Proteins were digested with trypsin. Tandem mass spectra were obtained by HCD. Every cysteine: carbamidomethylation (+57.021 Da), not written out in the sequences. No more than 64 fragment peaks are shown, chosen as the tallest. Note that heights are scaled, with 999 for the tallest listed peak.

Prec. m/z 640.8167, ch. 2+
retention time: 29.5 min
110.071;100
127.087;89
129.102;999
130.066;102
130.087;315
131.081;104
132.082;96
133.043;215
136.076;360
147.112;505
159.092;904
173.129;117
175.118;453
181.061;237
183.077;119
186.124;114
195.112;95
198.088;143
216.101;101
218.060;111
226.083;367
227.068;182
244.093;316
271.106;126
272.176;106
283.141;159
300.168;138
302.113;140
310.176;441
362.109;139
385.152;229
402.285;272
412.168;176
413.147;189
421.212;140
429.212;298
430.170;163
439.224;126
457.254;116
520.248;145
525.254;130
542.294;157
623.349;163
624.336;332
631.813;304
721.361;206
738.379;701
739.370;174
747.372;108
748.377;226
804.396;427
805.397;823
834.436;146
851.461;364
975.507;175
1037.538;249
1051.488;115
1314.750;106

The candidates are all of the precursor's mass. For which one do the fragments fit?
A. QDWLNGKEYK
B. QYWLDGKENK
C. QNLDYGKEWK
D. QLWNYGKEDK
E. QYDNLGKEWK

QDWLNGKEYK, labeled A.

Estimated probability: 99%
Ions assigned: 129.102 (y1-H2O), 130.087 (y1-NH3), 136.076 (imm. Y), 147.112 (y1), 159.092 (imm. W), 186.124 (GK internal), 216.101 (a2), 226.083 (b2-H2O), 227.068 (b2-NH3), 244.093 (b2), 272.176 (WL-CO internal), 300.168 (WL internal), 302.113 (DW internal), 310.176 (y2), 413.147 (b3-NH3), 421.212 (y3-H2O), 430.170 (b3), 439.224 (y3), 624.336 (y5), 631.813 (prec-H2O(2+)), 738.379 (y6), 834.436 (y7-NH3), 851.461 (y7), 1037.538 (y8)